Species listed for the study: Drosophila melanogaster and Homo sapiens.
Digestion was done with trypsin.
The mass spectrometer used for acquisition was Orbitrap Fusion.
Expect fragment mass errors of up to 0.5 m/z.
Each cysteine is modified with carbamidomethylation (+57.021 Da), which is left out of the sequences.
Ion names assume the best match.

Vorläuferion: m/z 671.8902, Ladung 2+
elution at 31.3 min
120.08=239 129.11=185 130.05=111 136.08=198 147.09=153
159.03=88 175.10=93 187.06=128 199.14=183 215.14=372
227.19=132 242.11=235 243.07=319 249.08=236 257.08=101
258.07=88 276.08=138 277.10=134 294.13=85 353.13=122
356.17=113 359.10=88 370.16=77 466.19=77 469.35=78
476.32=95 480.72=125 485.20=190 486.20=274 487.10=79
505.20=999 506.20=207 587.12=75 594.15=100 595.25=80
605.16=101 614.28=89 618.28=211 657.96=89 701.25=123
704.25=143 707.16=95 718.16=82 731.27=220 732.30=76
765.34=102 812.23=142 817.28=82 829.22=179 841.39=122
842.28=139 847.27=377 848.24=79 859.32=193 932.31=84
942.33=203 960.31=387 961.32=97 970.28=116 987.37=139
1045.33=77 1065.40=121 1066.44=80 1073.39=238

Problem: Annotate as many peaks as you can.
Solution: 147.09 y1 | 294.13 y2 | 505.20 y4 | 618.28 y5 | 731.27 y6 | 859.32 y7 | 987.37 y8 | 243.07 b2 | 356.17 b3 | 129.11 y1-H2O | 276.08 y2-H2O | 466.19 b4-H2O | 215.14 a2 | 120.08 F immonium | 506.20 y4 iso1 | 732.30 y6 iso1

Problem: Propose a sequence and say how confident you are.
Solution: {"ELLQQLLPNFK": "near certain"}

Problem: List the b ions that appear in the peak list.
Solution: b2 and b3.

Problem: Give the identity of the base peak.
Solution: The ion y4 gives the peak at m/z 505.20; it corresponds to the last 4 residues (PNFK), charge 1+.